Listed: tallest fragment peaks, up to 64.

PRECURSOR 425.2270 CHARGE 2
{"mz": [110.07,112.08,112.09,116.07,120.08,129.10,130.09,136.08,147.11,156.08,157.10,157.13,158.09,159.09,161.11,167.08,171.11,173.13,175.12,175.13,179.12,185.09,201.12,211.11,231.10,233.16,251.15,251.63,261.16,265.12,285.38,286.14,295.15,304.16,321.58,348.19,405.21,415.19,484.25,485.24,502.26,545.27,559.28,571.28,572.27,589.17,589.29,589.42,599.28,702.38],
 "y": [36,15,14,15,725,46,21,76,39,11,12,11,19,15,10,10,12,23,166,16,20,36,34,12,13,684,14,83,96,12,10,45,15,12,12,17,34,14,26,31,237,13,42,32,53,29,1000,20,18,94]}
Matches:
  FISPTER (0.99)
Molecular formula: C38H60N10O12 | Monoisotopic mass: 848.4392 Da | Error: +0.3 ppm | Matched intensity: 87% | Cleavages seen: 6 of 6 | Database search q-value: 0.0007 | Protein: 2,4-dienoyl-CoA reductase [(3E)-enoyl-CoA-producing], mitochondrial (DECR1, Q16698) | Residues: 149-155 | Taxon: Homo sapiens | Peptide ends: one end was not made by the enzyme | Residues whose order the peaks leave open: none
Peak assignments: 112.09: Imm-R-NH3, 120.08: Imm-F, 157.10: internal SP-CO, 158.09: y1-NH3, 167.08: internal SP-H2O, 173.13: internal IS-CO, 175.12: y1, 185.09: internal SP, 201.12: internal IS, 231.10: internal TE, 233.16: a2, 251.63: y4++, 261.16: b2, 286.14: y5-H2O++, 295.15: y5++, 304.16: y2, 348.19: b3, 405.21: y3, 484.25: y4-H2O, 485.24: y4-NH3, 502.26: y4, 571.28: y5-H2O, 572.27: y5-NH3, 589.29: y5, 702.38: y6

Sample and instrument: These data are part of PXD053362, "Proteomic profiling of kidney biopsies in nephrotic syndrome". The biological material was derived from Homo sapiens. Proteolytic enzyme: trypsin. These are HCD spectra acquired on Orbitrap Exploris 480.